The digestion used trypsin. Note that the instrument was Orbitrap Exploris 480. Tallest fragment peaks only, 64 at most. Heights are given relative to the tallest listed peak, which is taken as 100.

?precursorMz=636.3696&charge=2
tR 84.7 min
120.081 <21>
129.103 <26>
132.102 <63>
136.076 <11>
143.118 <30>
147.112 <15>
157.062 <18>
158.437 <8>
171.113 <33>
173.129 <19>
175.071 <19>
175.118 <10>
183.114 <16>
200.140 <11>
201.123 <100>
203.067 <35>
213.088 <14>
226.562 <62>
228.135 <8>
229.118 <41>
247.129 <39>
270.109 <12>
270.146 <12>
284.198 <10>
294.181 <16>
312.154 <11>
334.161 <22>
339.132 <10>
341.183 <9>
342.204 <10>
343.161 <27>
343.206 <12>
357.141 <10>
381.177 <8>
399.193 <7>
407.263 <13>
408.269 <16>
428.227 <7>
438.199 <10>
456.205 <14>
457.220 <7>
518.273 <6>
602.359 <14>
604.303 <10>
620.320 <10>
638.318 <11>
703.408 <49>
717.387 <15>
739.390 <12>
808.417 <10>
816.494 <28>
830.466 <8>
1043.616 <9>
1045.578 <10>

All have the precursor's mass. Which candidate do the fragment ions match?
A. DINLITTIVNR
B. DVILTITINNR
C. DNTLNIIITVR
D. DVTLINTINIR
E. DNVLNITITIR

A - DINLITTIVNR. Matched b and y ion counts: 7 for A, 1 for B, 1 for C, 1 for D and 1 for E.

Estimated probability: 99%
Peak labels: a2 at 201.123 | y6 at 703.408 | b2 at 229.118 | y7 at 816.494 | b3 at 343.161 | y5 at 602.359 | y6-18^2+ at 343.206 | y1 at 175.118 | y9 at 1043.616